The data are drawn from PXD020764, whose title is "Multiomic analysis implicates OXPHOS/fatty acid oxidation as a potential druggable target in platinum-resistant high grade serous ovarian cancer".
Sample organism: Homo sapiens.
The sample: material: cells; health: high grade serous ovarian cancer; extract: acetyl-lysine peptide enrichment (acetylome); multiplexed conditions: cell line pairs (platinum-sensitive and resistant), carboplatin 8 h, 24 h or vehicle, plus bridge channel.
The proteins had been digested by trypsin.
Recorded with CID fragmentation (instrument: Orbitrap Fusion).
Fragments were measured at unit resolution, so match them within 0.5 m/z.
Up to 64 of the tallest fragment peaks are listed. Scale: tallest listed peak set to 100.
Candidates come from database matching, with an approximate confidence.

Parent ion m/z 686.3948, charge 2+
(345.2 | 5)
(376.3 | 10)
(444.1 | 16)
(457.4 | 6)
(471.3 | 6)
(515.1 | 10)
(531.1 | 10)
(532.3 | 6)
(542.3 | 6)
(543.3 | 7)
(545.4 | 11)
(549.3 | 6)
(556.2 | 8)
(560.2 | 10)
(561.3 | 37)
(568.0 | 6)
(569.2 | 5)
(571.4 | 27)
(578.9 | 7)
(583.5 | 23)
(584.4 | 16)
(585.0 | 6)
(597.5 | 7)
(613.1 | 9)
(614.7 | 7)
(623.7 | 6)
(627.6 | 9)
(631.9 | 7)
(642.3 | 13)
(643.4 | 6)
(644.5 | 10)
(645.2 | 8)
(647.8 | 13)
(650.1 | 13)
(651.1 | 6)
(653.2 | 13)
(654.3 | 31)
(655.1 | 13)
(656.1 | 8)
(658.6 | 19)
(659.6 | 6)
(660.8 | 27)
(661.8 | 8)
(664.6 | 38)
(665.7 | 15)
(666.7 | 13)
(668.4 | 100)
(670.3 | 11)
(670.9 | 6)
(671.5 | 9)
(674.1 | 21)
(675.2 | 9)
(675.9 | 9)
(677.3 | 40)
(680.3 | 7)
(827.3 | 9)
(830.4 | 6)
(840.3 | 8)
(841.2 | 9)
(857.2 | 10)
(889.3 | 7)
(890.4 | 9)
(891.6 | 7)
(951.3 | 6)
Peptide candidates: {"(tmt)-AAVAGLDK(ac)AER": 0.90}
Molecular formula: C56[13C]4H103N16[15N]O19; Error: +2.2 ppm; Share of listed intensity explained: 11%; Bonds covered: 3 of 10; Source protein: Trifunctional purine biosynthetic protein adenosine-3 (GART, P22102); Protein positions: 845-855; Measured neutral mass: 1370.775 Da; Order not shown by the fragments: A1-V3, G5-D7, K8-R11
Peak identities:
m/z 677.3: parent-H2O++
m/z 642.3: y5-H2O+
m/z 545.4: y4+
m/z 827.3: b7+
m/z 471.3: b3+
m/z 830.4: y7+
m/z 542.3: b4+